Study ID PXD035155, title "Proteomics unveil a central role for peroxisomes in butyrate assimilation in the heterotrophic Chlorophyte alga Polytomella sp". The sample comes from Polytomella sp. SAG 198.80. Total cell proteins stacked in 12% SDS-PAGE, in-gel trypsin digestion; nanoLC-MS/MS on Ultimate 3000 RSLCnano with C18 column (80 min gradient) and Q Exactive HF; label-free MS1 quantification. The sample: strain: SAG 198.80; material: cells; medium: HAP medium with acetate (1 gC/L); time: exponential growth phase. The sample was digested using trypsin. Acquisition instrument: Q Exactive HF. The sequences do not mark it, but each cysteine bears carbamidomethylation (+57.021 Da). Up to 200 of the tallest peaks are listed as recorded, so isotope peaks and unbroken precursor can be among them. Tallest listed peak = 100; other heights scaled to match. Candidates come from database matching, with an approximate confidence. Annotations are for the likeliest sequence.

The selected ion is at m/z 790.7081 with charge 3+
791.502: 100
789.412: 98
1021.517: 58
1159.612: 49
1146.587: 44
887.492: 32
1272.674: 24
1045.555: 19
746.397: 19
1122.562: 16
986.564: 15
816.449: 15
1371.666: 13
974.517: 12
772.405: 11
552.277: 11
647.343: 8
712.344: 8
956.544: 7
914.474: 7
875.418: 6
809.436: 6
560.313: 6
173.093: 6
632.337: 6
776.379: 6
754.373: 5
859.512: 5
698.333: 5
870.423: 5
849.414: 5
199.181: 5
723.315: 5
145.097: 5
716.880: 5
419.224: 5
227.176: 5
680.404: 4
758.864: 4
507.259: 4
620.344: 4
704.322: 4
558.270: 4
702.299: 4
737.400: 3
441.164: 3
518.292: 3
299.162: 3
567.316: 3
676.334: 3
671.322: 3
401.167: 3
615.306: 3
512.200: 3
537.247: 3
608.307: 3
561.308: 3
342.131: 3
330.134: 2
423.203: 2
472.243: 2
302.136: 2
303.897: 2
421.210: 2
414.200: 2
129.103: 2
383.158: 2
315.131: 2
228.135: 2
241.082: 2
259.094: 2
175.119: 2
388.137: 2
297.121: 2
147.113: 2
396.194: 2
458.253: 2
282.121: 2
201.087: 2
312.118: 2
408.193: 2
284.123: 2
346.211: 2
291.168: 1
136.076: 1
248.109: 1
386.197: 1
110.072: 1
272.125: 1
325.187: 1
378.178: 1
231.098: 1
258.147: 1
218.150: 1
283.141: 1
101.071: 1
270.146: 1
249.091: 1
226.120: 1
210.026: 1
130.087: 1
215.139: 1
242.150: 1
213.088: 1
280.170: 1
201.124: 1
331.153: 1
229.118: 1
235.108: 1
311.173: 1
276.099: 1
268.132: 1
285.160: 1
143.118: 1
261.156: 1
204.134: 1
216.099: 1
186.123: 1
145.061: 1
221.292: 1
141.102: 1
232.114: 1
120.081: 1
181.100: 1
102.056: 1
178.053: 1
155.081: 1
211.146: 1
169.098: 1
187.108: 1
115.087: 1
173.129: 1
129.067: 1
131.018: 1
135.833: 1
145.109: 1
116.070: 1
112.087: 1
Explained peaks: 147.113: y1 +K, 567.316: y4 +KEY, 680.404: y5 +L, 809.436: y6 +E, 1021.517: y8 +PD, 1122.562: y9 +T, 870.423: y15^2+, 173.093: b2 +TA, 302.136: b3 +E, 702.299: b7, 129.103: y1-H2O, 130.087: y1-NH3, 421.210: y3-H2O, 712.344: y12-H2O^2+, 776.379: y13-H2O^2+, 155.081: b2-H2O, 284.123: b3-H2O, 145.097: a2, 242.150: internal-AAV, 272.125: internal-EAA, 342.131: internal-PDE, 388.137: internal-EEE, 401.167: internal-EEAA, 101.071: imm(Q), 102.056: imm(E), 136.076: imm(Y)
Match: TAEEEAAVQATM(+15.99)TPDELKEYK
How sure: 99%
Mods: oxidation on M12 | Theoretical neutral mass: 2369.0944 Da | Mass error: +3.4 ppm | Bonds covered: 10 of 20 | From protein: Uncharacterized protein (PPAR00522_LOCUS9588, A0A7S0UW67) | Protein positions: 711-731